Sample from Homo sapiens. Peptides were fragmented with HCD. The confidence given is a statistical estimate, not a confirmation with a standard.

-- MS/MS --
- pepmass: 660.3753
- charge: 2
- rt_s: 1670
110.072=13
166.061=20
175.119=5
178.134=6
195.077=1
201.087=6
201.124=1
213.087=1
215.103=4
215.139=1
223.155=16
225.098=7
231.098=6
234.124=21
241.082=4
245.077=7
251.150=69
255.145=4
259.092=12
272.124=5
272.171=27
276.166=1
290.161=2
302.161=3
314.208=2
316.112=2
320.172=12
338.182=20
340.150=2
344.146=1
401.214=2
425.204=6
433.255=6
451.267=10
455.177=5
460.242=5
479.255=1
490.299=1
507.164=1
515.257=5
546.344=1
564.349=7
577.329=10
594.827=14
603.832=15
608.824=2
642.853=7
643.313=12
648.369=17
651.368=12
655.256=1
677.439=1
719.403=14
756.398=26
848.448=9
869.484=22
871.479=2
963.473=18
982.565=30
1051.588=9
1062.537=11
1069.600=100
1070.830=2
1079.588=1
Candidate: LHSLIIQNEPR
Confidence: very strong, 99%
Modifications: none
Elemental formula: C58H98N18O17
Monoisotopic mass: 1318.7357 Da
Mass error: +0.2 ppm
Share of listed intensity explained: 67%
Source protein: F-box only protein 4 (FBXO4, Q9UKT5)
Protein positions: 168-178
Organism: Homo sapiens
Precursor neutral mass: 1318.736 Da
Residues the ladder does not order: none
Peak assignments:
- y1, 175.119
- y2, 272.171
- y3, 401.214
- y4, 515.257
- y5, 643.313
- y6, 756.398
- y7, 869.484
- y8, 982.565
- y9, 1069.600
- y10^2, 603.832
- b2, 251.150
- b3, 338.182
- b4, 451.267
- b5, 564.349
- b6, 677.439
- y2-NH3, 255.145
- y9-H2O, 1051.588
- y10-H2O^2, 594.827
- b3-H2O, 320.172
- b4-H2O, 433.255
- b5-H2O, 546.344
- a2, 223.155
- prec-H2O^2, 651.368
- internal SL, 201.124
- internal HS, 225.098
- internal SLI, 314.208
- Imm-H, 110.072
Looks chimeric with: EEVDEAASTLTR/2 at m/z 660.82, with b2 259.092, y2 276.166, y4 490.299, y5 577.329, y6 648.369, y7 719.403, y8 848.448, y9 963.473, y10 1062.537